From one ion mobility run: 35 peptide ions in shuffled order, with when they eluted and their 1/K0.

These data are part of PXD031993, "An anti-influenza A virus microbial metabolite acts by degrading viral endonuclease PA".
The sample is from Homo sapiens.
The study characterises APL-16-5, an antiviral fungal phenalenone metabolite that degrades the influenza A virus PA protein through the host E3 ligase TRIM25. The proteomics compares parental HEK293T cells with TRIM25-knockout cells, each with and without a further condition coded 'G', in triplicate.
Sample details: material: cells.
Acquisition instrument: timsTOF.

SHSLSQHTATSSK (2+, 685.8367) RT 6.5 min; 1/K0 = 1.017
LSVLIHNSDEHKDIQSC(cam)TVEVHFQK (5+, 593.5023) RT 35.4 min; 1/K0 = 0.913
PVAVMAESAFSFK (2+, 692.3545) RT 60.7 min; 1/K0 = 0.985
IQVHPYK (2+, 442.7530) RT 10.2 min; 1/K0 = 0.797
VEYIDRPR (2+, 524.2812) RT 12.6 min; 1/K0 = 0.872
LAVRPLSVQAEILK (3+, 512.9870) RT 51.4 min; 1/K0 = 0.853
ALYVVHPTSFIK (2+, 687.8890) RT 47.7 min; 1/K0 = 1.018
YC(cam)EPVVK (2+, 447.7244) RT 14.9 min; 1/K0 = 0.867
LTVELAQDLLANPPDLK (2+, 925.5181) RT 78.2 min; 1/K0 = 1.160
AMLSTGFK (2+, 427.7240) RT 28.8 min; 1/K0 = 0.783
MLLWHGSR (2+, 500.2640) RT 30.6 min; 1/K0 = 0.869
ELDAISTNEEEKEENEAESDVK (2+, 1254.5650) RT 31.6 min; 1/K0 = 1.278
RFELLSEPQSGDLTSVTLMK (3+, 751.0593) RT 66.2 min; 1/K0 = 0.917
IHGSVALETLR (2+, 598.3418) RT 27.7 min; 1/K0 = 0.926
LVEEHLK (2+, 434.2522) RT 9.6 min; 1/K0 = 0.834
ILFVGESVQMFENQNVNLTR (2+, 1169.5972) RT 79.0 min; 1/K0 = 1.247
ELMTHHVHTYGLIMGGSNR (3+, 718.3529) RT 30.0 min; 1/K0 = 0.984
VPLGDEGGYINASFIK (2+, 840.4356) RT 60.6 min; 1/K0 = 1.104
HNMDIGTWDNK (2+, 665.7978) RT 26.1 min; 1/K0 = 0.953
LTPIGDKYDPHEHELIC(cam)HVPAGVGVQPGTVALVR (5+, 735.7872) RT 52.8 min; 1/K0 = 1.017
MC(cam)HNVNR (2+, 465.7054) RT 6.7 min; 1/K0 = 0.817
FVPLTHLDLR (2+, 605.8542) RT 50.7 min; 1/K0 = 0.954
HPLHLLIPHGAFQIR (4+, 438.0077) RT 47.7 min; 1/K0 = 0.839
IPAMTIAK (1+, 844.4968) RT 30.1 min; 1/K0 = 1.192
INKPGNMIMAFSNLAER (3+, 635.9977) RT 62.3 min; 1/K0 = 0.862
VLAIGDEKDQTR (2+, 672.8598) RT 16.2 min; 1/K0 = 1.020
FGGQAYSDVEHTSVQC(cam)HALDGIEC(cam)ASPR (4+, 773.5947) RT 43.1 min; 1/K0 = 0.984
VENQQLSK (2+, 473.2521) RT 14.2 min; 1/K0 = 0.813
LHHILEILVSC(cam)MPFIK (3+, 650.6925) RT 80.7 min; 1/K0 = 0.865
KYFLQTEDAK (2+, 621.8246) RT 20.3 min; 1/K0 = 0.961
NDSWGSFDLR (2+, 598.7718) RT 50.9 min; 1/K0 = 0.908
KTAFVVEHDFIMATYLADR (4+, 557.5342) RT 64.9 min; 1/K0 = 0.852
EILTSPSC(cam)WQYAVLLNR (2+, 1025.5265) RT 77.1 min; 1/K0 = 1.223
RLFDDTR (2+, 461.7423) RT 14.1 min; 1/K0 = 0.829
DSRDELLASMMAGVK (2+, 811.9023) RT 64.3 min; 1/K0 = 1.069